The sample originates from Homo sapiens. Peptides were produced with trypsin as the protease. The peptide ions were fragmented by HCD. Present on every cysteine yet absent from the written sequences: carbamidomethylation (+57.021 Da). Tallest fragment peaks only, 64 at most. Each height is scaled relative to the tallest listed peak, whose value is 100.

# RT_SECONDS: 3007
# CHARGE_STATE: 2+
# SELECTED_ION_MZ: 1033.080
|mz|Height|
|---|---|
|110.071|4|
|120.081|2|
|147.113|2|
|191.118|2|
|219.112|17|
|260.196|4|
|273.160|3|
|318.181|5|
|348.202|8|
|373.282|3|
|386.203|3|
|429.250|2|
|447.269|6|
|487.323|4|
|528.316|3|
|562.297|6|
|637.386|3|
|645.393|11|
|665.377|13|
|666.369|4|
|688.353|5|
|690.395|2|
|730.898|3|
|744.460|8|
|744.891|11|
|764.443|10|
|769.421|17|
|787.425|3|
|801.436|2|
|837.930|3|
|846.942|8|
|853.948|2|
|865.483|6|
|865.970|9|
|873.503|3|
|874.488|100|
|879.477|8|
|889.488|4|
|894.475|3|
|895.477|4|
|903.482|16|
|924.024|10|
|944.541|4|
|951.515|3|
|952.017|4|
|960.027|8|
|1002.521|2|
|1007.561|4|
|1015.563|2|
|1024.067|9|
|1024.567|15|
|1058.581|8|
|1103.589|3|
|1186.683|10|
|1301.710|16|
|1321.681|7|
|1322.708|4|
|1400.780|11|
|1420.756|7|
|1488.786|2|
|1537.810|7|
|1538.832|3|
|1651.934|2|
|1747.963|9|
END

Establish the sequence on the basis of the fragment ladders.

The precursor has m/z 1033.080 and charge 2+, which gives a neutral mass of 2064.145 Da.

y series | from C-terminus | start H2O + H+ (19.018):
y1 147.113: +128.095 = K
y2 260.196: +113.083 = L/I
y3 373.282: +113.086 = L/I
y4 487.323: +114.041 = N
y6 645.393: +158.070 = possibly A + S, or G + T (order not shown)
y7 744.460: +99.067 = V
y8 873.503: +129.043 = E
y9 944.541: +71.038 = A
y10 1058.581: +114.040 = N
y11 1186.683: +128.102 = K
y12 1301.710: +115.027 = D
y13 1400.780: +99.070 = V
y ion 1747.963: +347.183 = an unread stretch
Gap between the last y ion and the whole peptide (MH+): 317.19 = an unread stretch

Series: b; read from: N-terminus; start: a proton (1.007):
b2 219.112: +218.105 = possibly A + F (order not shown)
b3 318.181: +99.069 = V
b5 528.316: +210.135 = possibly L/I + P (order not shown)
b6 665.377: +137.061 = H
b7 764.443: +99.066 = V
b8 879.477: +115.034 = D
b9 1007.561: +128.084 = K
b ion 1321.681: +314.120 = possibly Q + W (order not shown)
b ion 1420.756: +99.075 = V

So far the sequence reads {218.105}V{210.135}HVDKNAEV{158.070}NLLK, with masses in place of the unread parts. I and L are not distinguished.

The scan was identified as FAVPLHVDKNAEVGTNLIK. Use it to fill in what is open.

- FA: calculated 218.106, observed 218.105
- PL: calculated 210.137, observed 210.135
- GT: calculated 158.069, observed 158.070
Whole peptide: calculated 2064.137 Da, measured 2064.145.

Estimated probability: 0.99
Fragment matches:
mz,ion
110.071,imm. H
120.081,imm. F
147.113,y1
191.118,a2
219.112,b2
260.196,y2
318.181,b3
348.202,int PLH
373.282,y3
386.203,int GTNL
447.269,int VPLH
487.323,y4
528.316,b5
562.297,int PLHVD
637.386,a6
645.393,y6
665.377,b6
690.395,int PLHVDK
744.460,y7
764.443,b7
769.421,y14²⁺
837.930,b16-H2O²⁺
846.942,b16²⁺
865.483,y16-H2O²⁺
865.970,y16-NH3²⁺
873.503,y8
874.488,y16²⁺
879.477,b8
894.475,b17-H2O²⁺
903.482,b17²⁺
924.024,y17²⁺
944.541,y9
951.515,b18-NH3²⁺
952.017,b18-NH3²⁺ 13C
960.027,b18²⁺
1007.561,b9
1024.067,precursor-H2O²⁺
1024.567,precursor-NH3²⁺
1058.581,y10
1103.589,b10-H2O
1186.683,y11
1301.710,y12
1321.681,b12
1400.780,y13
1420.756,b13
1747.963,y16